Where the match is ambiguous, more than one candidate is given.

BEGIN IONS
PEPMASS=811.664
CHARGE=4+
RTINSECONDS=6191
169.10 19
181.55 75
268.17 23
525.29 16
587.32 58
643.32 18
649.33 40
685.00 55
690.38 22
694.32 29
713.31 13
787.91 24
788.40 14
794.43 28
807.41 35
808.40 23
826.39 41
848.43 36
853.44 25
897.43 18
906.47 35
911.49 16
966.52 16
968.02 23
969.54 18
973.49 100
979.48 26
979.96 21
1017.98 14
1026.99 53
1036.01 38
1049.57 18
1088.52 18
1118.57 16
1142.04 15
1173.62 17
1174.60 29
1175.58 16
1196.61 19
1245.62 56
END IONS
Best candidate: AYYH[Carbamidomethyl]LLEQVAPKGDEEGIPAVVIDM[Oxidation]SGLR (0.20); or AYYHLLE[Carbamidomethyl]QVAPKGDEEGIPAVVIDM[Oxidation]SGLR (0.10)
Positional isomers that this scan does not fully resolve.
Measured neutral mass: 3242.627 Da
Peak identities (best match): {"y6": 694.32, "y7 +I": 807.41, "y8 +V": 906.47, "y11 +PAV": 1173.62, "y11++": 587.32, "b9": 1174.60, "b10 +A": 1245.62, "b17++": 979.48, "b18++ +I": 1036.01, "b18-H2O++": 1026.99, "internal VAP": 268.17}

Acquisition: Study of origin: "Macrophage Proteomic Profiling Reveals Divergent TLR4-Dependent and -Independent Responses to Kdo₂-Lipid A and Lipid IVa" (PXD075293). Taxonomy: Mus musculus. The sample: strain: immortalized bone-marrow-derived macrophages (iBMDM); material: cells; genotype: wild type; treatment: Pam3CSK4 priming then transfected Kdo2-lipid A (double stimulation); time: 6 h priming then 24 h transfection. Proteolytic enzyme: trypsin. Instrument and fragmentation method: LTQ Orbitrap Elite, HCD.